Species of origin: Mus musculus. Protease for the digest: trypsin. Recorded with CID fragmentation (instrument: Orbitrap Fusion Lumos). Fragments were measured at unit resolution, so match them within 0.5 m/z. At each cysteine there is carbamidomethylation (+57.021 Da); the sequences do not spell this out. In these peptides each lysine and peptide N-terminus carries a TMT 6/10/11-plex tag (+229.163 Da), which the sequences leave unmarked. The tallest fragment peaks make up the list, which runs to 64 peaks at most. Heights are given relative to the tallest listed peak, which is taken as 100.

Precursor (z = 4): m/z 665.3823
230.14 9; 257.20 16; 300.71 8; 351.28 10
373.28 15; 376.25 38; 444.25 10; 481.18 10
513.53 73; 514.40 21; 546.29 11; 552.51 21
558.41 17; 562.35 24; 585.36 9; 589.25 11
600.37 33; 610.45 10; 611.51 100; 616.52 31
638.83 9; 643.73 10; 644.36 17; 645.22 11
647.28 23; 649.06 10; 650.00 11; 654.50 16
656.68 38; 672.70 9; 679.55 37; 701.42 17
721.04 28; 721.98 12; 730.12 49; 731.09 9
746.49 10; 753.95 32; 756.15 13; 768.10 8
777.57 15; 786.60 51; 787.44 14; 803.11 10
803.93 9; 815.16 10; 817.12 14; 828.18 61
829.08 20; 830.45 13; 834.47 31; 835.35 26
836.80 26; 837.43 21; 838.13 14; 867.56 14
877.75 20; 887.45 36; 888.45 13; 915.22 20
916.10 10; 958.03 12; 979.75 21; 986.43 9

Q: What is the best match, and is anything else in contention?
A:
1) GTKPPSPYATITVGETSHK (confident, 99%)

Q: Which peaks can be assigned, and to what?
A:
376.25: y1
513.53: y2
600.37: y3
701.42: y4
830.45: y5
887.45: y6
986.43: y7
817.12: y13^2
373.28: b3^2
562.35: b7^2
679.55: b9^2
730.12: b10^2
786.60: b11^2
915.22: b14^2
979.75: b15^2
828.18: b12-H2O^2
514.40: y2 isotope
888.45: y6 isotope

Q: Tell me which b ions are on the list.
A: b3, b7, b9, b10, b11, b14 and b15.

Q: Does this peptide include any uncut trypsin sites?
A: There are none.

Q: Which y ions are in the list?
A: y1, y2, y3, y4, y5, y6, y7 and y13.

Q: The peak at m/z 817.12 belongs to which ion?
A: mz=817.12; ion=y13^2; description=the last 13 residues (PYATITVGETSHK), charge 2+